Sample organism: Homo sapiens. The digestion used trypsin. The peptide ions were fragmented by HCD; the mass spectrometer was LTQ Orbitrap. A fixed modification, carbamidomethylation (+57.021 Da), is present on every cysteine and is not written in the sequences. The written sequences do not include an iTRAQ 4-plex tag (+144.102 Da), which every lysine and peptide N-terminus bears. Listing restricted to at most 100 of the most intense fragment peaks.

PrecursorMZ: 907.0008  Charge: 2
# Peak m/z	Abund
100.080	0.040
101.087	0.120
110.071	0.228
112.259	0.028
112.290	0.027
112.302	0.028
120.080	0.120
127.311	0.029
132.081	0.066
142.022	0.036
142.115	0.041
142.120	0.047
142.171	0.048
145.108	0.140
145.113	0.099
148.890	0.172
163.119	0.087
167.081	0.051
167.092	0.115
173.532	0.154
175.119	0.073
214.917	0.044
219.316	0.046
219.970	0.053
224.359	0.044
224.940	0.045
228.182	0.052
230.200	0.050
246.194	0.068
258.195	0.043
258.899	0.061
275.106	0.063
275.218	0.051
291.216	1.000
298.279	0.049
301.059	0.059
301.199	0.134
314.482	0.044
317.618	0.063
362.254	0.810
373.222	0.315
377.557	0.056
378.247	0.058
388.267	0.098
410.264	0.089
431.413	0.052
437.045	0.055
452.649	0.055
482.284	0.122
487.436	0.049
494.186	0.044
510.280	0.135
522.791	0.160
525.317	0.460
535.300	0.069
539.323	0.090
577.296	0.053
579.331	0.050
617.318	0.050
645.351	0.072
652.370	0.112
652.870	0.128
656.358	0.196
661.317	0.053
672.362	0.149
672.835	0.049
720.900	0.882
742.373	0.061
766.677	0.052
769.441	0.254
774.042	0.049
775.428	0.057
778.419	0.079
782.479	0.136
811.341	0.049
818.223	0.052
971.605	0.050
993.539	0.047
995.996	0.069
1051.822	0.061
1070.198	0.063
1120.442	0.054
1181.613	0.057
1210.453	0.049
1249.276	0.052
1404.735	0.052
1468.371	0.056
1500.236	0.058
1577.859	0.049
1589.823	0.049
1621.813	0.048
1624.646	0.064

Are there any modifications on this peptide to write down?
No, there is none to report.

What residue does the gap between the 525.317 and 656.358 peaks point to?
The step is 131.041; methionine (M) has residue mass 131.040 and matches it.

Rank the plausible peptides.
LDHKFDLMYAK (firm)

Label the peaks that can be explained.
immonium H (110.071), immonium F (120.080), tag ion (145.108), a1 (230.200), b1 (258.195), y1 (291.216), y2 (362.254), b2 (373.222), HK internal (410.264), a3 (482.284), b3 (510.280), b6^2 (522.791), y3 (525.317), KFD internal (535.300), b7^2 (579.331), y8^2 (652.370), y8^2 13C (652.870), y4 (656.358), DHKF internal (672.362), y9^2 (720.900), y5 (769.441), y10^2 (778.419), b4 (782.479)

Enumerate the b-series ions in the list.
b1, b2, b3, b4, b6 and b7.